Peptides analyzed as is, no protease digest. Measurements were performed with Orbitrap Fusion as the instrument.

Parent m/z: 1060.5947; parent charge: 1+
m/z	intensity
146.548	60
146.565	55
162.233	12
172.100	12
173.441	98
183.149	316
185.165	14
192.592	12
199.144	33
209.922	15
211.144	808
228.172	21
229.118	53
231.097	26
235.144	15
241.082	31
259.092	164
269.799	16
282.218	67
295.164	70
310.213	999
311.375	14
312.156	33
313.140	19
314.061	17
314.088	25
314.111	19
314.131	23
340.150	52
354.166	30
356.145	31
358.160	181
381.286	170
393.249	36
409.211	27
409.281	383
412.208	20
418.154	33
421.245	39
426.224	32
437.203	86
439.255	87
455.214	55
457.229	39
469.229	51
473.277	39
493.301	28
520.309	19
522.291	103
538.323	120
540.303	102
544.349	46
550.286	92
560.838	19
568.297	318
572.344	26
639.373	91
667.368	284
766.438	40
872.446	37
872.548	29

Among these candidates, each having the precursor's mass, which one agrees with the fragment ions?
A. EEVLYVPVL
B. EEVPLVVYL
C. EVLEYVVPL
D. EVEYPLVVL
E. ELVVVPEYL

Answer: B, EEVPLVVYL.

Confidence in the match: confident, 99%
Matched peaks:
- internal VPL, 310.213
- internal VPLV, 409.281
- b5, 568.297
- b6, 667.368
- b3, 358.160
- b2, 259.092
- a5, 540.303
- b5-H2O, 550.286
- a6, 639.373
- internal EVPL, 439.255
- b4-H2O, 437.203
- y2, 295.164
- b4, 455.214
- b7, 766.438
- y4, 493.301
- a2, 231.097
- internal PLVVY, 572.344